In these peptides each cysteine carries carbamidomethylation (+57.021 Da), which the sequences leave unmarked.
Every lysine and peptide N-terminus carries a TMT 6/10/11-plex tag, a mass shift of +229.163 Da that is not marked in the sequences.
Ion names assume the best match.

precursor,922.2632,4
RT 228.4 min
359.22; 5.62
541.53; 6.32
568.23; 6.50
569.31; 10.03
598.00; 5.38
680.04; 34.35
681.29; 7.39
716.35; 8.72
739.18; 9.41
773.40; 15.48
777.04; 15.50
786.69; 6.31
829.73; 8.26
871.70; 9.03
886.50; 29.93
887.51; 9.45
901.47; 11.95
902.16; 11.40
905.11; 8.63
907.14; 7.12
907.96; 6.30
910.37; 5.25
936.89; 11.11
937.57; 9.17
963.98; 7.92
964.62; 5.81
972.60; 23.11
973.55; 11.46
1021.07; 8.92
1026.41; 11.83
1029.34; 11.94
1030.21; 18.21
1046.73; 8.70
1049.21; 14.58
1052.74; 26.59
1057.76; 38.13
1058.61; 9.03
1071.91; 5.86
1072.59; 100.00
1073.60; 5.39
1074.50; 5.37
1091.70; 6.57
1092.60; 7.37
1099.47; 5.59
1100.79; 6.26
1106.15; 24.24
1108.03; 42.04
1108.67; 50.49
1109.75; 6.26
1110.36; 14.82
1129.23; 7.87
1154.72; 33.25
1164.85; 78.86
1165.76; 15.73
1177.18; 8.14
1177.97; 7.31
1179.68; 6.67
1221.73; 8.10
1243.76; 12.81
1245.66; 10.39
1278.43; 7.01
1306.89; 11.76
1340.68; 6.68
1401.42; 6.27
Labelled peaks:
359.22	b(1)
569.31	b(3)
680.04	b(11)²⁺
716.35	b(4)
739.18	y(17)³⁺
773.40	b(5)
777.04	y(18)³⁺
871.70	y(21)³⁺ or b(15)²⁺
886.50	b(6)
887.51	b(6)+i
901.47	y(12)²⁺
972.60	y(14)²⁺
1029.34	y(15)²⁺
1057.76	y(16)²⁺
1108.03	y(17)²⁺
1164.85	y(18)²⁺
1177.18	b(20)-NH3²⁺ or b(20)-H2O²⁺
1245.66	b(10)
1278.43	y(20)²⁺
1306.89	y(21)²⁺
1340.68	b(11)-H2O
Peptide call: EPLFGISTGNIITGLAAGAKSYKMSMANR
Assignment confidence: confident, 99%
Formula: C155[13C]12H276N39[15N]3O46S2 | Monoisotopic mass: 3685.0304 Da | Precursor mass error: -1.8 ppm | Cleavages seen: 14 of 28 | Order not shown by the fragments: P2-L3, S7-T8, G18-R29

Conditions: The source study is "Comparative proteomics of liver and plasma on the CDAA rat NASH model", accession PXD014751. Organism of origin: Rattus norvegicus. The sample: strain: Han Wistar (RjHan:WI); time: 12 weeks on diet; diet: CDAA and CSAA animals mixed in one TMT plex. Protein digestion was performed with trypsin. Fragmentation by CID; spectra measured on Orbitrap Fusion Lumos. Fragment m/z values are accurate only to about 0.5.